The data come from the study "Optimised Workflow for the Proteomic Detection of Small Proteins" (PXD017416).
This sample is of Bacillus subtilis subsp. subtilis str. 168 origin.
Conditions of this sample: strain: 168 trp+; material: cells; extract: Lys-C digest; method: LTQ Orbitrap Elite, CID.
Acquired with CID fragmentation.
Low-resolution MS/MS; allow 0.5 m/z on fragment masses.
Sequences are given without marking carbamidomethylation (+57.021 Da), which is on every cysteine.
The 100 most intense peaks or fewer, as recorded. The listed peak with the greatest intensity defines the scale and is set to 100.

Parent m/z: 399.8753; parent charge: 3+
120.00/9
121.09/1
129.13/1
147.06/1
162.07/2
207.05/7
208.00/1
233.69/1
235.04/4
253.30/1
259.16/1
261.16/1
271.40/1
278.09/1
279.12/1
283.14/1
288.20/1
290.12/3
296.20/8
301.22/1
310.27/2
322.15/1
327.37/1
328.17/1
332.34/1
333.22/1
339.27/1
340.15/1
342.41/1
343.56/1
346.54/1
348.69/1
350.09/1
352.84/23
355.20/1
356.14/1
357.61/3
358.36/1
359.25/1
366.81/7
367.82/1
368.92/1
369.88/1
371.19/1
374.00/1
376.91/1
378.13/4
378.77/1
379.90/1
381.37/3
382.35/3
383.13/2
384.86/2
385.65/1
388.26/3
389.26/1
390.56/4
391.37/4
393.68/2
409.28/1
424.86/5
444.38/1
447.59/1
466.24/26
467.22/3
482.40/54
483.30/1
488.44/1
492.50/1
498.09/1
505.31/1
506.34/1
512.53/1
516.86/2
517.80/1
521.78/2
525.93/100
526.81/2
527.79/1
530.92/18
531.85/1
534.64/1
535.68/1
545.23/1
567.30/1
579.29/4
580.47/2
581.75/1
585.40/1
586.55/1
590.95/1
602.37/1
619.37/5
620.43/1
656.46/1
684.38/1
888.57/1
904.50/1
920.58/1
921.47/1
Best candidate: FSDRILGMMK
ID confidence: near certain, 99%
Competing matches: none found
Chemical formula: C52H88N14O14S2; Monoisotopic mass: 1196.6046 Da; Precursor error: -0.4 ppm; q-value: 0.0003; Source protein: Uncharacterized protein YceH (yceH, O34833); Position in protein: 64-73; Organism: Bacillus subtilis; Neutral mass: 1196.604 Da
Fragment matches: 466.24 [y4] | 579.29 [y5 +L] | 290.12 [y5²⁺] | 424.86 [y7²⁺ +RI] | 482.40 [y8²⁺ +D] | 525.93 [y9²⁺ +S] | 235.04 [b2 +FS] | 619.37 [b5 +DRI] | 310.27 [b5²⁺] | 366.81 [b6²⁺ +L] | 207.05 [a2] | 120.00 [F immonium] | 467.22 [y4 iso1] | 580.47 [y5 iso1] | 620.43 [b5 iso1]